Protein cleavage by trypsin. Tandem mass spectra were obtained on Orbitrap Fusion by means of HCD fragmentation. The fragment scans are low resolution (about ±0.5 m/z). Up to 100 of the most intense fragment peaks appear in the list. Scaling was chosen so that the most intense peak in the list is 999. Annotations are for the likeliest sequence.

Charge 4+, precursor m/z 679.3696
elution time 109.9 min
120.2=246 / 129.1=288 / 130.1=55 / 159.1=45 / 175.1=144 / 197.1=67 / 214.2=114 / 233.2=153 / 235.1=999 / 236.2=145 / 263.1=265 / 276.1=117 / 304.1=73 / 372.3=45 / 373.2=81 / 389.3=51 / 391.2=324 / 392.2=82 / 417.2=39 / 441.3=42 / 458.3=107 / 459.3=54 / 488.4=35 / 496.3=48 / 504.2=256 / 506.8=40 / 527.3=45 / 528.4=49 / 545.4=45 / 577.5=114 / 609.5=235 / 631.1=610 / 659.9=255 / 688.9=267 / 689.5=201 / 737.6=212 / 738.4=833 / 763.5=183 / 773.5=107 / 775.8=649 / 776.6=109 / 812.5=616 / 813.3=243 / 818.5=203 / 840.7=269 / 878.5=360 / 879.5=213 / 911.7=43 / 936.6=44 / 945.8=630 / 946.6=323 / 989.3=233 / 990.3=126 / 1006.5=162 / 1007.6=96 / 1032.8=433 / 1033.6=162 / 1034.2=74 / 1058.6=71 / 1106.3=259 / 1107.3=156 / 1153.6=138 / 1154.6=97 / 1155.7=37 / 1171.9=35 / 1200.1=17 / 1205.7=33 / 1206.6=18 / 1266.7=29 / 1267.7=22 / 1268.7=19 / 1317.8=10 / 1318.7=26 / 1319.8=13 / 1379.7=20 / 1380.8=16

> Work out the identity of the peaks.
175.1 = y1, 458.3 = y4, 763.5 = y7, 878.5 = y8, 1006.5 = y9, 1153.6 = y10, 577.5 = y10(2+), 1266.7 = y11, 1379.7 = y12, 840.7 = y15(2+), 945.8 = y17(2+), 631.1 = y17(3+), 989.3 = y18(2+), 1032.8 = y19(2+), 688.9 = y19(3+), 1106.3 = y20(2+), 775.8 = y21(3+), 818.5 = y22(3+), 263.1 = b2, 391.2 = b3, 504.2 = b4, 738.4 = b6, 441.3 = y4-17, 936.6 = y17-18(2+), 373.2 = b3-18, 1318.7 = b12-17, 235.1 = a2, 120.2 = imm(F), 392.2 = b3+i, 879.5 = y8+i, 1007.6 = y9+i, 1154.6 = y10+i, 1267.7 = y11+i, 1319.8 = b12-17+i, 1380.8 = y12+i

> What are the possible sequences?
DFQLFSSPLGKDLLFKDSAFGLLR
Assignment confidence: very strong
Not ruled out: none close

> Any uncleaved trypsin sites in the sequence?
Cleavage did not occur after K11 and K16; the total is 2.

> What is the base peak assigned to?
At m/z 235.1 the ion is a2, which denotes the first 2 residues (DF), charge 1+, minus CO.